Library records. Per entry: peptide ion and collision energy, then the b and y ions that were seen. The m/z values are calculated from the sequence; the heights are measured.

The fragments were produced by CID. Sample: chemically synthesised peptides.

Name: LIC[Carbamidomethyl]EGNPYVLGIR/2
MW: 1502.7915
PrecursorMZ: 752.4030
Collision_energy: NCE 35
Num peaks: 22
227.175 10 b2
288.203 20 y2
345.224 210 y3
387.206 100 b3
458.309 410 y4
516.249 70 b4
557.377 100 y5
573.270 70 b5
639.319 979 y11(2+)
687.313 330 b6
695.861 40 y12(2+)
720.440 60 y6
817.493 999 y7
931.536 210 y8
947.429 60 b8
988.557 330 y9
1046.498 190 b9
1117.600 220 y10
1159.582 140 b10
1216.603 20 b11
1277.631 150 y11
1329.687 50 b12

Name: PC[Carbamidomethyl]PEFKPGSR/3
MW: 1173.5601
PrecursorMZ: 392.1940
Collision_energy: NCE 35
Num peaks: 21
175.119 20 y1
208.616 250 y4(2+)
258.091 380 b2
262.151 20 y2
272.664 20 y5(2+)
319.172 100 y3
346.198 629 y6(2+)
355.143 420 b3
380.178 90 b6(2+)
410.719 10 y7(2+)
416.225 999 y4
428.705 30 b7(2+)
457.215 20 b8(2+)
459.246 979 y8(2+)
484.186 340 b4
500.731 20 b9(2+)
539.261 330 y9(2+)
544.320 70 y5
631.254 260 b5
691.389 60 y6
759.349 50 b6

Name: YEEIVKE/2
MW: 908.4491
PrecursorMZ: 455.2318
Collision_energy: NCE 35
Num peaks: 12
148.060 100 y1
276.155 220 y2
293.113 569 b2
375.224 160 y3
381.705 50 b6(2+)
422.156 150 b3
488.308 170 y4
535.240 110 b4
617.350 999 y5
634.308 270 b5
746.393 90 y6
762.403 150 b6

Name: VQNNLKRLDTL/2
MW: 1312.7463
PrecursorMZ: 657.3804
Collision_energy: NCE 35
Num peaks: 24
228.134 92 b2
233.150 34 y2
342.177 69 b3
349.203 46 b6(2+)
427.254 46 b7(2+)
429.774 34 y7(2+)
456.220 34 b4
461.261 23 y4
483.796 80 b8(2+)
486.795 23 y8(2+)
541.309 999 b9(2+)
543.817 368 y9(2+)
569.304 92 b5
591.833 390 b10(2+)
607.846 161 y10(2+)
617.362 253 y5
697.399 11 b6
745.457 184 y6
853.500 80 b7
858.541 80 y7
966.584 34 b8
972.584 103 y8
1081.611 46 b9
1086.627 218 y9

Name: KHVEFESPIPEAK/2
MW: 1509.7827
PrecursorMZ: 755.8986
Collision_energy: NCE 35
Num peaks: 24
218.150 20 y2
266.161 20 b2
347.193 20 y3
365.230 20 b3
444.245 200 y4
494.272 20 b4
573.787 10 y10(2+)
623.322 10 y11(2+)
641.341 30 b5
647.327 10 b11(2+)
654.382 50 y6
682.846 50 b12(2+)
691.851 999 y12(2+)
741.414 90 y7
770.383 50 b6
857.415 40 b7
870.457 50 y8
1017.525 100 y9
1067.552 280 b9
1146.568 190 y10
1245.636 170 y11
1293.647 70 b11
1364.684 20 b12
1382.695 20 y12

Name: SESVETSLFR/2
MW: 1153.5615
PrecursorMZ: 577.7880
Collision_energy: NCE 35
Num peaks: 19
175.119 33 y1
217.082 362 b2
304.114 132 b3
322.187 285 y2
376.701 11 y6(2+)
403.182 110 b4
435.271 165 y3
469.751 143 y8(2+)
522.303 296 y4
532.225 154 b5
534.272 33 y9(2+)
623.351 571 y5
633.273 99 b6
720.305 44 b7
752.394 933 y6
833.389 88 b8
851.462 241 y7
938.494 999 y8
980.457 55 b9